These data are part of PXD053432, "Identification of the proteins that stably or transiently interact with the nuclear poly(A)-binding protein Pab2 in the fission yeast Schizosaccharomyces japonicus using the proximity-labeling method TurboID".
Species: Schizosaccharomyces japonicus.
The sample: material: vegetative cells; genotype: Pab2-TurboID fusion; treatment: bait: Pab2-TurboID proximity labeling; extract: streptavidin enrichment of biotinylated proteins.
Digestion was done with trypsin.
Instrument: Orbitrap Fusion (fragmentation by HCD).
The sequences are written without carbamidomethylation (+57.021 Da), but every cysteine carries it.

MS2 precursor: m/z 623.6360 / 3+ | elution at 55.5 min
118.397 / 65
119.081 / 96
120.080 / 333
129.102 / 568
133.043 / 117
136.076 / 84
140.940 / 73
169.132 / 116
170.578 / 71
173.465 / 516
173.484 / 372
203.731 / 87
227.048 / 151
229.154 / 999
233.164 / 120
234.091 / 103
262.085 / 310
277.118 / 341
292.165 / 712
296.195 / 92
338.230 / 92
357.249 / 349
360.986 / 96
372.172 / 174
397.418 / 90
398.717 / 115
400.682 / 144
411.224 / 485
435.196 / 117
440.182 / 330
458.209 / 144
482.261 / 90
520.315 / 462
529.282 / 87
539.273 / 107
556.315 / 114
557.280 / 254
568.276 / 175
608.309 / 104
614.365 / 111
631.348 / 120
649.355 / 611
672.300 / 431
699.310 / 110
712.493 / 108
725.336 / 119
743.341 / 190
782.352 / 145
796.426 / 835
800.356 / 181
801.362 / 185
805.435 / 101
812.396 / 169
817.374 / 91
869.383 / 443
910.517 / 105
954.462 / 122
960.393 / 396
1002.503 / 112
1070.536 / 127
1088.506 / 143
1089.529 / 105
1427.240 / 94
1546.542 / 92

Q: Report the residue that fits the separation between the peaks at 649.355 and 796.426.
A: The gap equals 147.071 and corresponds to phenylalanine (F), which has a residue mass of 147.068.

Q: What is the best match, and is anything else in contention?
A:
- TCPVVDAGCLFEYKPL | 99%

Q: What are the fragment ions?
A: 120.080 = imm F, 133.043 = imm C(cam), 136.076 = imm Y, 229.154 = y2, 234.091 = a2, 262.085 = b2, 277.118 = internal-FE, 292.165 = internal-YK, 296.195 = internal-PVV, 357.249 = y3, 398.717 = y6++, 411.224 = internal-PVVD, 440.182 = internal-FEY, 458.209 = b4, 482.261 = internal-PVVDA, 520.315 = y4, 529.282 = a5, 539.273 = b5-H2O, 557.280 = b5, 568.276 = internal-FEYK, 631.348 = y5-H2O, 649.355 = y5, 672.300 = b6, 725.336 = b7-H2O, 743.341 = b7, 782.352 = b8-H2O, 796.426 = y6, 800.356 = b8, 801.362 = b8 iso1, 960.393 = b9

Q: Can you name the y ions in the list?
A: y2, y3, y4, y5 and y6.

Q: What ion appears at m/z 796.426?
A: The annotation at m/z 796.426 is y6, which stands for the last 6 residues (FEYKPL), charge 1+.